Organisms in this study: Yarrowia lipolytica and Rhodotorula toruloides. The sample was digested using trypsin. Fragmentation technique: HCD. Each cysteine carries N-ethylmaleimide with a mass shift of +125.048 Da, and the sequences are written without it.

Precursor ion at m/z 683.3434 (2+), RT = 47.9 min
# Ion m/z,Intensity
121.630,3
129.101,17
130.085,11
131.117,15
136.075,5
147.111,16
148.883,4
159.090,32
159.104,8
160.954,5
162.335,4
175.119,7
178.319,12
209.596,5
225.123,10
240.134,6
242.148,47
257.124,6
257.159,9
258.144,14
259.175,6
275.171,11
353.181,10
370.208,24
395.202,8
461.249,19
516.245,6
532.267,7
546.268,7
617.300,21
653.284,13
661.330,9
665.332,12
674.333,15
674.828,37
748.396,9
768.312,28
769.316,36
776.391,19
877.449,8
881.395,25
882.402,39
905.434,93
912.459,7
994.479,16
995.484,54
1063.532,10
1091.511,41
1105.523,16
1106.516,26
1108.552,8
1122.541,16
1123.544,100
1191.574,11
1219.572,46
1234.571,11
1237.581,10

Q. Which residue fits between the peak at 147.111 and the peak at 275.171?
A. Delta = 128.060; match: glutamine (Q) (residue mass 128.059).

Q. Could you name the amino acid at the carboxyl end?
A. Lysine [K].

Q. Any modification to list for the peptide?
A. No, none.

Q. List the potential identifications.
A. TREEFLEWQK
Confidence: 99%

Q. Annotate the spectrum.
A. b7 905.43, b9 1219.57, b8 1091.51, p-17^2 674.83, immonium W 159.09, b6 776.39, y3 461.25, y1-18 129.10, y1 147.11, p-18^2 674.33, y2-17 258.14, y2 275.17, a9 1191.57, y1-17 130.09, a6 748.40, y2-18 257.16, b4 516.25
Probable co-eluting peptide: IQQLLDEEGYR (2+, m/z 682.35): y1 175.12, b2 242.15, b3 370.21, y3 395.20, y5 653.28, y6 768.31, y7 881.40, y8 994.48, y9 1122.54